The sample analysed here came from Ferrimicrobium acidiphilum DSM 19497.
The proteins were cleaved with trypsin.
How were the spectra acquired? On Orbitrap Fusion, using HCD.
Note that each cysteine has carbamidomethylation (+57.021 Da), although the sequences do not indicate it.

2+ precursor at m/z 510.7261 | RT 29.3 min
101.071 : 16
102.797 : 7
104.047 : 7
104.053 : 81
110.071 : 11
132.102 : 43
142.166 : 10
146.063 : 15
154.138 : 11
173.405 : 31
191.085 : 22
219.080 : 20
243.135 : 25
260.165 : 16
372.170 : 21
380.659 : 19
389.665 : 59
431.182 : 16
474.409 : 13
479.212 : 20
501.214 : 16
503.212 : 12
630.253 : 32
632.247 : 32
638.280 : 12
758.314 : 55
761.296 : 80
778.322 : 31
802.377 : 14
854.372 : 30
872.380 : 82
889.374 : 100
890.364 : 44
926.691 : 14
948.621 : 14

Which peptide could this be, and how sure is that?
MSFHEEQL
ID confidence: 98%

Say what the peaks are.
imm. Q 101.071
imm. M 104.053
imm. H 110.071
y1+ 132.102
a2+ 191.085
b2+ 219.080
y2-NH3+ 243.135
y2+ 260.165
y3-NH3+ 372.170
y4-NH3+ 501.214
b4+ 503.212
b5+ 632.247
y5-NH3+ 638.280
b6+ 761.296
y6+ 802.377
y7-NH3+ 872.380

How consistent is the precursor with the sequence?
Computed m/z 510.7264, giving -0.6 ppm error.

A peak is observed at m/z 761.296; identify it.
Ion: b6+. m/z: 761.296. Corresponds to the first 6 residues (MSFHEE), charge 1+.

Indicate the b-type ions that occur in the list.
b2, b4, b5 and b6.

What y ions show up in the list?
y1, y2 and y6.